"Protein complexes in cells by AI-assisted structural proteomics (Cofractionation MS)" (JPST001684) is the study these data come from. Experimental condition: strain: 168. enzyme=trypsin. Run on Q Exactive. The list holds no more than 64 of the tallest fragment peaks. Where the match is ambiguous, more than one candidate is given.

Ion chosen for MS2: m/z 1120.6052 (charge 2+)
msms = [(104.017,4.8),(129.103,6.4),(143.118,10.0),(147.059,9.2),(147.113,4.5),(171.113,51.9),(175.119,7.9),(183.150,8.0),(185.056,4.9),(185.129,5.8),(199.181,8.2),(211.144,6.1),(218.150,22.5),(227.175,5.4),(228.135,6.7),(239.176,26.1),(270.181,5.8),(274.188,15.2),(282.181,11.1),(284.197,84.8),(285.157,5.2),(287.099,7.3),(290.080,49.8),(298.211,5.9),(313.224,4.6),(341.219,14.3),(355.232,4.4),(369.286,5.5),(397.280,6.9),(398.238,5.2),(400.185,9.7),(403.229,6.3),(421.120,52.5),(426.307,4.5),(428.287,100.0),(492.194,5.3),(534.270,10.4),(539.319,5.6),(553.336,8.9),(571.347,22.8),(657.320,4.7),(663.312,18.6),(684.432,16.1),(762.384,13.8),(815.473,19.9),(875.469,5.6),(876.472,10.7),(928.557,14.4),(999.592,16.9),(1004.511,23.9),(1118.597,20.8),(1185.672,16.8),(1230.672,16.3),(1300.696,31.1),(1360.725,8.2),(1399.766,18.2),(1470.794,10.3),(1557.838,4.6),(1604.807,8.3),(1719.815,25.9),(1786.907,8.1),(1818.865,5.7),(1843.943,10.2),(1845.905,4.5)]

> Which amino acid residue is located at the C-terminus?
The residue is lysine (K).

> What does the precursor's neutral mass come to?
In daltons, 2239.196, from (m/z − 1.00728) × 2.

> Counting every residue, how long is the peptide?
22 residues in total.

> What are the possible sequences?
VAILGGGDSAVDWALMLE(+14.02)PIAK
Reliability: 0.90
Also possible: -

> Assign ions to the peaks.
428.287 (y4), 284.197 (b3), 171.113 (b2), 1300.696 (y11), 571.347 (y5), 218.150 (y2), 815.473 (y7), 1399.766 (y12), 999.592 (y9), 1185.672 (y10), 684.432 (y6), 928.557 (y8), 341.219 (internal ILGG), 282.181 (internal PIA), 1470.794 (y13), 1843.943 (y18), 143.118 (a2), 553.336 (y5-H2O), 199.181 (internal IL-CO), 1786.907 (y17), 183.150 (internal PI-CO), 287.099 (internal GGGD), 397.280 (b4), 228.135 (internal LGG), 129.103 (y1-H2O), 211.144 (internal PI), 298.211 (internal AIL), 185.129 (internal AI), 369.286 (a4), 227.175 (internal IL), 285.157 (internal LGGG), 313.224 (y3-H2O), 1557.838 (y14), 147.113 (y1), 355.232 (internal AILG)

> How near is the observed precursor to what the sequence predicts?
Error +1.6 ppm vs. calculated m/z 1120.6034.

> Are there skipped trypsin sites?
It has none.